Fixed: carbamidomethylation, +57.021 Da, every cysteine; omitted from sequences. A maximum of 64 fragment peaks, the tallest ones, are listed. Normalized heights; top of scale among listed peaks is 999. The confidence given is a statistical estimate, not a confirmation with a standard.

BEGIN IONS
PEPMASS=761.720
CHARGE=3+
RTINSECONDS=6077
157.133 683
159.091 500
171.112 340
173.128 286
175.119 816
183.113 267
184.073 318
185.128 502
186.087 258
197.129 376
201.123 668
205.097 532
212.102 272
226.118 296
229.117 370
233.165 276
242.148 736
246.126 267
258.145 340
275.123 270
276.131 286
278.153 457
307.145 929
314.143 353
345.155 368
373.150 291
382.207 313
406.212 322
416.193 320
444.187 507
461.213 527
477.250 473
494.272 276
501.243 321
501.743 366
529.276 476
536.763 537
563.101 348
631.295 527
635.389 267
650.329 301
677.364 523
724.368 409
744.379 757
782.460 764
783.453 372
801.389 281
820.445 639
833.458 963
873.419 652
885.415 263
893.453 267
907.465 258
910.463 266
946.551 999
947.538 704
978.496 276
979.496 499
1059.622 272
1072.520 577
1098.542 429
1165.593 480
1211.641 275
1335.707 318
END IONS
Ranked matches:
1) HHLQDLEQALSTSVFEAVMK: high
Formula: C100H159N27O32S
Calculated mass: 2282.1365 Da
Intensity explained: 25%
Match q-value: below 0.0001
Identified fragments: b5-H2O²⁺ = 307.15 | b6 = 744.38 | b7 = 873.42 | b9 = 1072.52 | b9²⁺ = 536.76 | b5 = 631.30 | y2 = 278.15 | y10 = 1098.54 | y6 = 724.37 | b8²⁺ iso1 = 501.74 | b8²⁺ = 501.24 | y11 = 1211.64 | b2 = 275.12 | y8-NH3 = 893.45 | y8 = 910.46

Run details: Derived from Ovis aries. Experimental condition: strain: hair sheep. Digested with trypsin. Source instrument: Q Exactive Plus.